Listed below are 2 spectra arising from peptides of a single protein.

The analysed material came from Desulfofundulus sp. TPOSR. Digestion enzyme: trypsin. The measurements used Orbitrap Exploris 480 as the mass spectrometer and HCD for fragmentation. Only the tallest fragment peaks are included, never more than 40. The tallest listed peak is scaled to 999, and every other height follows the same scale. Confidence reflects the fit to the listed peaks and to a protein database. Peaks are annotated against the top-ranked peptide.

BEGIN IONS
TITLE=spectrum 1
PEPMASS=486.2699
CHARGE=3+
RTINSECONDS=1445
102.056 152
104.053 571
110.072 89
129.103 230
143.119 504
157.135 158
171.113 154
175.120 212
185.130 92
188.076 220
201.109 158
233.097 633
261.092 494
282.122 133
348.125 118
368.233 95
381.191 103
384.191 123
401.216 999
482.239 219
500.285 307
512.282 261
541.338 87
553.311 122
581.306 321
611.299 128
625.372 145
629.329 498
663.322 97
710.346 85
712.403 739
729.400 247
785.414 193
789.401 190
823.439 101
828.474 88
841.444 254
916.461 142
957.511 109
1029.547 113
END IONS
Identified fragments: 175.120: y1 +R, 401.216: y3 +PE, 201.109: y3++, 500.285: y4 +V, 629.329: y5 +E, 785.414: y7 +GV, 916.461: y8 +M, 1029.547: y9 +L, 171.113: b2 +AV, 541.338: b5 +EKL, 729.400: b7 +MG, 828.474: b8 +V, 957.511: b9 +E, 384.191: y3-NH3, 143.119: a2, 102.056: Imm-E, 104.053: Imm-M
First choice: AVEKLMGVEVPER, probability 99%

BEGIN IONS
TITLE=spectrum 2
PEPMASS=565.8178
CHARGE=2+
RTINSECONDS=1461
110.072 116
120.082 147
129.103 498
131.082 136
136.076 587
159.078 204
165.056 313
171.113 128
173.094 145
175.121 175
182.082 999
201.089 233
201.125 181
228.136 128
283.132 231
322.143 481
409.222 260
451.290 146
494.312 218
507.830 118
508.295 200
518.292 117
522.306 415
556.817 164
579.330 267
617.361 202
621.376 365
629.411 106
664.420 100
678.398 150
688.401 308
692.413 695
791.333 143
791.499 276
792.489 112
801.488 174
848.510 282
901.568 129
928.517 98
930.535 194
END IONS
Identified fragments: 182.082: y1 +Y, 283.132: y2 +T, 409.222: b4, 522.306: b5 +L, 621.376: b6 +V, 692.413: b7 +A, 848.510: b9 +VG, 322.143: y3-H2O, 494.312: a5, 664.420: a7, 556.817: p-H2O++, 131.082: int AS-CO, 159.078: int AS, 171.113: int VA, 228.136: int AVG, 110.072: Imm-H, 136.076: Imm-Y
First choice: IASHLVAVGTY, probability 99%

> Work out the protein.
NADH-quinone oxidoreductase subunit D (nuoD, A0A1M6KVT4, Desulfofundulus thermosubterraneus).

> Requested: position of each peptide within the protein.
AVEKLMGVEVPER (80-92), IASHLVAVGTY (106-116).

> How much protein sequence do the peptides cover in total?
They account for 24 of the protein's 364 residues (7%).